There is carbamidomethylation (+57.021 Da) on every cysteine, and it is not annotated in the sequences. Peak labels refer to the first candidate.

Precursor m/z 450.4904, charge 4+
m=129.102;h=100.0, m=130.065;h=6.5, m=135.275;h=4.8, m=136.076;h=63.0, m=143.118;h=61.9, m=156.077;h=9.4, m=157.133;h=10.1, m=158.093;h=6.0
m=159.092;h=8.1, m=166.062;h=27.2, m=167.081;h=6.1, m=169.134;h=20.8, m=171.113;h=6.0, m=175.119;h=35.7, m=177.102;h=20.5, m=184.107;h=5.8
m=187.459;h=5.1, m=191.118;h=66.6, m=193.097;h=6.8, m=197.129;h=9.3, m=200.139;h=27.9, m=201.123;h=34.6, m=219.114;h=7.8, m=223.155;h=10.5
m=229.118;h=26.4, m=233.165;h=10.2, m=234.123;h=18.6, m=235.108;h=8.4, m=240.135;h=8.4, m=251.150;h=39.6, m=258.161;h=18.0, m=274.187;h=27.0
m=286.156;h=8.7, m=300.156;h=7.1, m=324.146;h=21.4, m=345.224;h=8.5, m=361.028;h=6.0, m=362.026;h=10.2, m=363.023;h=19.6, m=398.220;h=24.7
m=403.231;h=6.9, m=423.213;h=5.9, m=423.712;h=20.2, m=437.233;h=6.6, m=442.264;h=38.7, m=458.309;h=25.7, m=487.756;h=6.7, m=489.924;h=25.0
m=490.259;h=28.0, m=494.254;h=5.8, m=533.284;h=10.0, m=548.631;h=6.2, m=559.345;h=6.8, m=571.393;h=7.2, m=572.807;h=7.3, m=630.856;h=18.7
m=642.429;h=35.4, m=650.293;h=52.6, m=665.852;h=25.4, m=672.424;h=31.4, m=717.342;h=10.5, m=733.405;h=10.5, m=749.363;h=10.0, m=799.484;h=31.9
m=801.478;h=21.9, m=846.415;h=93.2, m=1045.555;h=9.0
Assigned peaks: 175.119 (y1 +R), 274.187 (y2 +V), 403.231 (y3 +E), 650.293 (y5 +SC), 749.363 (y6 +V), 846.415 (y7 +P), 423.712 (y7++), 487.756 (y8++ +K), 1045.555 (y9 +A), 572.807 (y10++ +V), 665.852 (y11++ +W), 489.924 (y12+++ +H), 219.114 (b2 +AF), 158.093 (y1-NH3), 191.118 (a2), 398.220 (FIH internal), 423.213 (HWV internal), 437.233 (IHW internal), 494.254 (HWVA internal), 159.092 (imm(W)), 490.259 (y12+++ iso1)
ID: AFIHWVAKPVSCEVR [0.99]
Modifications: only the fixed ones | Error: -1.3 ppm | Bonds covered: 12 of 14 | Protein's organism: Caenorhabditis elegans | Residues whose order the peaks leave open: A1-F2, S11-C12

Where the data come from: Sample organism: Caenorhabditis elegans. Experimental condition: material: whole animals, neuronal proteins labelled by TurboID; genotype: pan-neuronal pkc-1(A160E) gain of function; pan-neuronal TurboID; time: young adult; extract: streptavidin-enriched proteins, total peptides. Proteins were digested with trypsin. Fragmentation by HCD; spectra measured on Q Exactive HF.